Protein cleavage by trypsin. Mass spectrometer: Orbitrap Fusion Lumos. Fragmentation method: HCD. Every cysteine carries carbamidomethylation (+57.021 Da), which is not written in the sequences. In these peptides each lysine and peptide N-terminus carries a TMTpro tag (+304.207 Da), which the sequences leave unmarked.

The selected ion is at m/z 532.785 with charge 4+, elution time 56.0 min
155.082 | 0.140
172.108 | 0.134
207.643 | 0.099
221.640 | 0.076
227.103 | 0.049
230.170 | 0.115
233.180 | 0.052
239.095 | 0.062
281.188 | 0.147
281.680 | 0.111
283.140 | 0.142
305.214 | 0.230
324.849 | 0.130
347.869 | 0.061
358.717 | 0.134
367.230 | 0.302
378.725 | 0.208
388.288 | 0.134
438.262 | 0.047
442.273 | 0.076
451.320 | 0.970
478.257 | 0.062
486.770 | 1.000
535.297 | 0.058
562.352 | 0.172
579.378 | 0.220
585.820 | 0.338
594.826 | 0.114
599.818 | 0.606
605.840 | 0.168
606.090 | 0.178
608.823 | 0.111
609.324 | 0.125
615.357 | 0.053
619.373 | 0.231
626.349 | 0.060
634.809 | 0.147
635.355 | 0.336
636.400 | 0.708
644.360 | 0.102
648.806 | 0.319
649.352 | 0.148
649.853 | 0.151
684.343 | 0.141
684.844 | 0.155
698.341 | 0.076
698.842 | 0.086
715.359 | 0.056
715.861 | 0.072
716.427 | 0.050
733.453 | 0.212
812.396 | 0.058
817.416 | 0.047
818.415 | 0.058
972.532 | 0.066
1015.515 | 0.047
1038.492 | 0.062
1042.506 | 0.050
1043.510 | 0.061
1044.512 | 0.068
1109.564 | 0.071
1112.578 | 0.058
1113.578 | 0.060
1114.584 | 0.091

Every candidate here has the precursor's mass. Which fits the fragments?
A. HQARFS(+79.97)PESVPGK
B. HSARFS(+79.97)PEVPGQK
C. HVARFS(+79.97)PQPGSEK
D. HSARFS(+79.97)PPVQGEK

HSARFS(+79.97)PEVPGQK, labeled B. Matched b and y ions stand at 3 for A, 10 for B, 3 for C and 4 for D.

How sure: 98%
Annotated peaks: 155.082 internal PG | 221.640 b1^2 | 227.103 internal PE | 281.680 y2-NH3^2 | 283.140 internal PGQ | 305.214 tag ion | 358.717 y4-NH3^2 | 367.230 y4^2 | 378.725 b4^2 | 442.273 b1 | 451.320 y1 | 486.770 b6-H3PO4^2 | 535.297 b7-H3PO4^2 | 562.352 y2-NH3 | 579.378 y2 | 599.818 b8-H3PO4^2 | 619.373 y3-NH3 | 636.400 y3 | 648.806 b8^2 | 649.352 b9-H3PO4^2 | 649.853 b9-H3PO4^2 M+1 | 698.341 b9^2 | 698.842 b9^2 M+1 | 716.427 y4-NH3 | 733.453 y4 | 972.532 b6-H3PO4